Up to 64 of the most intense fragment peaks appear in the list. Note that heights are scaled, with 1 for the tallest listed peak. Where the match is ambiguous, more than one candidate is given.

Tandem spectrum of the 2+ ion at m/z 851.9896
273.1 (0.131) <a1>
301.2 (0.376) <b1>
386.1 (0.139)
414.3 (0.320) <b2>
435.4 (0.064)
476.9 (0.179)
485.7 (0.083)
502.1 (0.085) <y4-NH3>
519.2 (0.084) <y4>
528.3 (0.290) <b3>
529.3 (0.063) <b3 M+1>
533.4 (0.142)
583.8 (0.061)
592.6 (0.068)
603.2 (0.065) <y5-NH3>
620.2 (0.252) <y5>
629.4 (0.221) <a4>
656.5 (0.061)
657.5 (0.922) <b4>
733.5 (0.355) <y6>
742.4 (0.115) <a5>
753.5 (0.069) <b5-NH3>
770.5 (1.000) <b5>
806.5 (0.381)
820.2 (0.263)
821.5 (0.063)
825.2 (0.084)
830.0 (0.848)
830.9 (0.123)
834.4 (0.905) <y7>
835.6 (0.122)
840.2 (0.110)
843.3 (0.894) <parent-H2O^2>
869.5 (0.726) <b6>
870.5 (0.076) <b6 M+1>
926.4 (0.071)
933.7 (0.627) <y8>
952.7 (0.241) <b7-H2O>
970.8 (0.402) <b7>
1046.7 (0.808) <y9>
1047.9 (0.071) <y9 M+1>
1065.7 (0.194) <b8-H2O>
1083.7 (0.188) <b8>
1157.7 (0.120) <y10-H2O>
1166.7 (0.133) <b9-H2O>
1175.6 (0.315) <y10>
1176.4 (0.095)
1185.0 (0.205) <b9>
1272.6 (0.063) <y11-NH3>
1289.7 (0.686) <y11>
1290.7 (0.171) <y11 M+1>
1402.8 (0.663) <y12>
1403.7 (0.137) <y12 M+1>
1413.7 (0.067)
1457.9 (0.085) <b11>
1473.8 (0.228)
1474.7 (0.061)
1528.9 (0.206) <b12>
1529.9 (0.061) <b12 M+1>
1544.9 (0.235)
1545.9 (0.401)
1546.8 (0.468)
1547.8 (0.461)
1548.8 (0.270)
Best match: (+229.16)-ALNELVTLTC(+57.02)LAR (confidence 0.99)
Elemental formula: C71[13C]4H132N19[15N]O22S | Theoretical neutral mass: 1701.9650 Da | Error: -0.2 ppm | Explained intensity: 71% | Cleavages seen: 11 of 12 | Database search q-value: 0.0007 | Cleavage: one end was not made by the enzyme | Residues whose order the peaks leave open: C10-L11

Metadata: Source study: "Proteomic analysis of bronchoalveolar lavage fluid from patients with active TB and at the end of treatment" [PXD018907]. This one is from Homo sapiens. Sample details: material: bronchoalveolar lavage fluid supernatant; mixed groups: active TB pretreatment and end of treatment in one TMT set; extract: albumin and IgG depleted, C18 StageTip fractionated peptides; fraction: fraction 7. Proteolysis was carried out with trypsin. The instrument in this experiment was Orbitrap Fusion Lumos; ions were fragmented by CID. MS2 resolution: low (0.5 m/z tolerance).